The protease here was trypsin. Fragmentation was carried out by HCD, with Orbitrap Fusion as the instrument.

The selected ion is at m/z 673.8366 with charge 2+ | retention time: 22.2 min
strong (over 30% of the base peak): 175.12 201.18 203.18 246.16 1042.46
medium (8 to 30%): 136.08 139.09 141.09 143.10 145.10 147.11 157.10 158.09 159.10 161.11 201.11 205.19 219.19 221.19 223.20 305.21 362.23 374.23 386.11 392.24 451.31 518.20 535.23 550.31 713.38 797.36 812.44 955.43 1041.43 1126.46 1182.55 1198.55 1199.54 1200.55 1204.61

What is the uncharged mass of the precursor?
The neutral mass is 1345.659 Da, from (m/z − 1.00728) × 2.

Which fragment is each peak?
- 175.12: y1
- 246.16: y2
- 535.23: y4
- 797.36: y6
- 955.43: y8
- 392.24: b1
- 550.31: b3
- 713.38: b4
- 812.44: b5
- 158.09: y1-NH3
- 518.20: y4-NH3
- 136.08: imm Y

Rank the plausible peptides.
[iTRAQ8plex]-SGTYVC[Carbamidomethyl]EAR - very high

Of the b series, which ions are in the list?
b1, b3, b4 and b5.

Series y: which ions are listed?
y1, y2, y4, y6 and y8.